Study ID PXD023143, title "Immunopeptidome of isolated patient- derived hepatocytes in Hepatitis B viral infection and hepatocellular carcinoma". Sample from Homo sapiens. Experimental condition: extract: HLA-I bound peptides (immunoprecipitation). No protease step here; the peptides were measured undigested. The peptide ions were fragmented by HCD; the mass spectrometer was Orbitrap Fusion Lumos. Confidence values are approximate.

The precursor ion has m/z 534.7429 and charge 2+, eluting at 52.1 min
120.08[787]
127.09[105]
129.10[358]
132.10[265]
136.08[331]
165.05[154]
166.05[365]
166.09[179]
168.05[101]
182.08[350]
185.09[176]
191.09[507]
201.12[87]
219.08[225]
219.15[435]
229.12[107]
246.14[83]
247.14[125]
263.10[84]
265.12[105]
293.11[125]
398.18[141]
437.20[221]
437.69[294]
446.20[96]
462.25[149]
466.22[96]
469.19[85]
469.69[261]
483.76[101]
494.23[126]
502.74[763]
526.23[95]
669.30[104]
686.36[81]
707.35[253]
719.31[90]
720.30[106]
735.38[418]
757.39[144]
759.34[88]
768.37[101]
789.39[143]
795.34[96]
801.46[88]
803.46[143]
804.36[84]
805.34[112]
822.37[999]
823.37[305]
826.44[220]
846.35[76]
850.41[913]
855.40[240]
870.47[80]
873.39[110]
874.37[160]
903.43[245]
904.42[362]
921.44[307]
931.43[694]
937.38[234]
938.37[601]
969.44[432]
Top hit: M[+15.9949]ADGREFNL
Probability: 0.99
Modified residues: oxidation on M1
Calculated monoisotopic mass: 1067.4706 Da
Precursor error: +0.6 ppm
Bonds covered: 5 of 8
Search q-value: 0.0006
Protein's organism: Homo sapiens
Neutral mass: 1067.471 Da
Order not shown by the fragments: G4-F7
Fragment annotation: 120.08 -> imm F | 132.10 -> y_1 | 191.09 -> a_2 | 219.08 -> b_2 | 229.12 -> y_2-NH3 | 246.14 -> y_2 | 469.19 -> b_8 2+ | 502.74 -> p-CH4SO 2+ | 526.23 -> p-NH3 2+ | 735.38 -> y_6 | 759.34 -> b_7-CH4SO | 850.41 -> y_7 | 873.39 -> b_8-CH4SO | 903.43 -> y_8-H2O | 904.42 -> y_8-NH3 | 921.44 -> y_8 | 937.38 -> b_8